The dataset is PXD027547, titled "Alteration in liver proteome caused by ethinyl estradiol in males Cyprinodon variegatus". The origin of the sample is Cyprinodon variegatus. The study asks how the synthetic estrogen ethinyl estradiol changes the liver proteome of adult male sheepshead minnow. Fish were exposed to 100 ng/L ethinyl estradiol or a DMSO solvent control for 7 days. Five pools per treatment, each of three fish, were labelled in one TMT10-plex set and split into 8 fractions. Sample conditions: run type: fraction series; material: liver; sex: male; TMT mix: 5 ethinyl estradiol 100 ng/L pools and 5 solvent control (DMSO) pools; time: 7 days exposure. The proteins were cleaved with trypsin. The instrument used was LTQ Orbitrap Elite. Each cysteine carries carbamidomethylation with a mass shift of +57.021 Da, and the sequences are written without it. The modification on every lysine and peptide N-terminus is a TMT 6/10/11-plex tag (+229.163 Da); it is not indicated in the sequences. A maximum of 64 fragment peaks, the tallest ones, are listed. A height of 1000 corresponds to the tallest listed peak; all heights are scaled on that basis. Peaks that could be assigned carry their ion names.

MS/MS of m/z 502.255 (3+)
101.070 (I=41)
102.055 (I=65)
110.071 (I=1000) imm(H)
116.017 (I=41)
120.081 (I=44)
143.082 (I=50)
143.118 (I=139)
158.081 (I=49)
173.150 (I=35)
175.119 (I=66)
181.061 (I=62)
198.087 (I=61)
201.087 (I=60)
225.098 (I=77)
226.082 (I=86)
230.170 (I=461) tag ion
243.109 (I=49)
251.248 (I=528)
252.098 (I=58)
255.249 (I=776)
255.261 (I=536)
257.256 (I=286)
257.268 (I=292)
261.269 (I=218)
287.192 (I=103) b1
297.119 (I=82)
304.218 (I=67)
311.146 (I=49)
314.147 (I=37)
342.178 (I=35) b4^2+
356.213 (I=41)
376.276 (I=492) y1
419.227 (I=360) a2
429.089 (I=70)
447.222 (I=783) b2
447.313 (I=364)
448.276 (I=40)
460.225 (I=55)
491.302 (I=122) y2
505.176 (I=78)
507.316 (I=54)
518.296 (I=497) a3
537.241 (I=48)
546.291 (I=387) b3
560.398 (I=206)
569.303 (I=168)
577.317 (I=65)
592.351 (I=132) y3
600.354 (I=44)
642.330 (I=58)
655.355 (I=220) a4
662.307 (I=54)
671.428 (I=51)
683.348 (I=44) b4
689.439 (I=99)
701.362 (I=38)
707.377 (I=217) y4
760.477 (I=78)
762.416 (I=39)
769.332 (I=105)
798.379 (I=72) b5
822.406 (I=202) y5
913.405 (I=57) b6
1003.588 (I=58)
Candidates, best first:
1. GCVHN[Deamidated]DTDK - confident, 99%
Modified residues: deamidation on N5 | Formula: C56[13C]8H103N15[15N]2O22S | Theoretical neutral mass: 1503.7393 Da | Explained intensity: 48% | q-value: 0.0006 | Protein match: Sterol carrier protein 2b (A0A3Q2GC28) | Protein positions: 68-76 | Species: Cyprinodon variegatus | Precursor neutral mass: 1503.743 Da